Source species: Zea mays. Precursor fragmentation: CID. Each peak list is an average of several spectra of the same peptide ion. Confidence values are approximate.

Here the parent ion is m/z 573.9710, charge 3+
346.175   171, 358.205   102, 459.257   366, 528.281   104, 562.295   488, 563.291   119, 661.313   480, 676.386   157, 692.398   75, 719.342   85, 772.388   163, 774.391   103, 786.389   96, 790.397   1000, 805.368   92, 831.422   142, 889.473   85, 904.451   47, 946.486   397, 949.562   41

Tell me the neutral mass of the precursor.
1718.891 Da, found by subtracting 1.00728 from the m/z and multiplying the difference by 3.

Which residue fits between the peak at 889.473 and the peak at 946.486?
The residue matching the gap of 57.013 is glycine (G), residue mass 57.021.

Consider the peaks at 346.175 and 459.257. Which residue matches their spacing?
Observed difference: 113.082. Matching residue: leucine or isoleucine (L/I). Residue mass: 113.084.

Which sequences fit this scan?
TMLLSDIGVDLTQWK 0.99

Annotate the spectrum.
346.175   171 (b3), 358.205   102 (?), 459.257   366 (b4), 528.281   104 (b5-18), 562.295   488 (y4), 563.291   119 (y4 isotope), 661.313   480 (b6), 676.386   157 (?), 692.398   75 (?), 719.342   85 (?), 772.388   163 (y6-18), 774.391   103 (b7), 786.389   96 (?), 790.397   1000 (y6), 805.368   92 (?), 831.422   142 (b8), 889.473   85 (y7), 904.451   47 (?), 946.486   397 (y8), 949.562   41 (?)

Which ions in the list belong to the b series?
b3, b4, b6, b7 and b8.